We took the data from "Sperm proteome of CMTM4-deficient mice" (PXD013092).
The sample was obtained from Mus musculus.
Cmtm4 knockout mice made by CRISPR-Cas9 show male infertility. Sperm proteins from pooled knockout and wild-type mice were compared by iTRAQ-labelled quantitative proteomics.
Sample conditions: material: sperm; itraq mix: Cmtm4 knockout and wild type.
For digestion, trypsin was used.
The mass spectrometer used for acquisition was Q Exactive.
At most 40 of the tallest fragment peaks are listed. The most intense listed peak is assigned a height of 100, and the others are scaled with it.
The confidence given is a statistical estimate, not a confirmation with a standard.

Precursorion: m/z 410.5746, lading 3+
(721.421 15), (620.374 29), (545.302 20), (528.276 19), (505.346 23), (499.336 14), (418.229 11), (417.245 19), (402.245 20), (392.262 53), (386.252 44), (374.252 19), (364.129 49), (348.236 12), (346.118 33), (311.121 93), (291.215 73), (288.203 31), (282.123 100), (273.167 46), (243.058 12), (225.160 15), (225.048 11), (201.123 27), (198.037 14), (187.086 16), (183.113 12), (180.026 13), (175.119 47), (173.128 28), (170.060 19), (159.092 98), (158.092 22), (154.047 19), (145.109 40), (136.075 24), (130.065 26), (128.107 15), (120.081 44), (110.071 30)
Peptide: (+144.10)-QLLWQELR (prob. 0.99)
Error: -2.5 ppm; Intensity explained: 32%; Cleavages seen: 7 of 7; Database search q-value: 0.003; Taxon: Mus musculus; Measured neutral mass: 1228.702 Da
Peak identities: [(175.119, "y1"), (288.203, "y2"), (417.245, "y3"), (545.302, "y4"), (273.167, "b1"), (386.252, "b2"), (499.336, "b3"), (158.092, "y1-NH3"), (528.276, "y4-NH3"), (159.092, "imm. W"), (145.109, "intact tag")]